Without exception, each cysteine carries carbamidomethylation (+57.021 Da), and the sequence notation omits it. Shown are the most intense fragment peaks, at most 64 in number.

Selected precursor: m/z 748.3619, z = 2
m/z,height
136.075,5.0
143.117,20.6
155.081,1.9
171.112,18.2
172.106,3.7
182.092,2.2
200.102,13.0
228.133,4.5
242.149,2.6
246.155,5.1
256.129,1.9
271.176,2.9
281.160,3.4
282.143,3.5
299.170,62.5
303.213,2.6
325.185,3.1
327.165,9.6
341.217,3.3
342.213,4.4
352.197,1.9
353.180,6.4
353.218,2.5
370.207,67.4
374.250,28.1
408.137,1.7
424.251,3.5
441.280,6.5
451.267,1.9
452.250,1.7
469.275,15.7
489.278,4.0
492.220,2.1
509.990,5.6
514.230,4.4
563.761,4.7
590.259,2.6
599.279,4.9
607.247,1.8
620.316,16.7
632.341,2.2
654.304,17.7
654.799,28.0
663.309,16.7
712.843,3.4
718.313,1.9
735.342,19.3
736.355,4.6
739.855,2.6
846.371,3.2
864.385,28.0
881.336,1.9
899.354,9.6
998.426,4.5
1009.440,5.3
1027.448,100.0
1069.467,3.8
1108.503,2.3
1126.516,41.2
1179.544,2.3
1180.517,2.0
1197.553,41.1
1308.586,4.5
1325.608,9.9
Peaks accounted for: 303.213 y2, 374.250 y3, 489.278 y4, 620.316 y5, 735.342 y6, 864.385 y7, 1027.448 y8, 514.230 y8++, 1126.516 y9, 563.761 y9++, 1197.553 y10, 599.279 y10++, 1325.608 y11, 663.309 y11++, 712.843 y12++, 171.112 b2, 299.170 b3, 370.207 b4, 469.275 b5, 632.341 b6, 718.313 y6-NH3, 846.371 y7-H2O, 1009.440 y8-H2O, 1108.503 y9-H2O, 1179.544 y10-H2O, 1180.517 y10-NH3, 1308.586 y11-NH3, 654.304 y11-H2O++, 654.799 y11-NH3++, 281.160 b3-H2O, 282.143 b3-NH3, 352.197 b4-H2O, 353.180 b4-NH3, 451.267 b5-H2O, 452.250 b5-NH3, 143.117 a2, 271.176 a3, 342.213 a4, 441.280 a5, 739.855 p-NH3++, 172.106 internal QA-CO, 200.102 internal QA, 228.133 internal VQ, 408.137 internal YED, 136.075 imm Y
Suggested sequence: AVQAVYEDMDARK
Assignment confidence: confident
Modified residues: none
Elemental formula: C63H102N18O22S
Monoisotopic mass: 1494.7137 Da
Error: -3.0 ppm
Protein match: ATP-dependent RNA helicase homolog DQX1 (DQX1, Q8TE96)
Protein's organism: Homo sapiens
Observed mass: 1494.709 Da
Residues the ladder does not order: R12-K13

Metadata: The material is from Homo sapiens. The proteins had been digested by trypsin. Precursor fragmentation: HCD.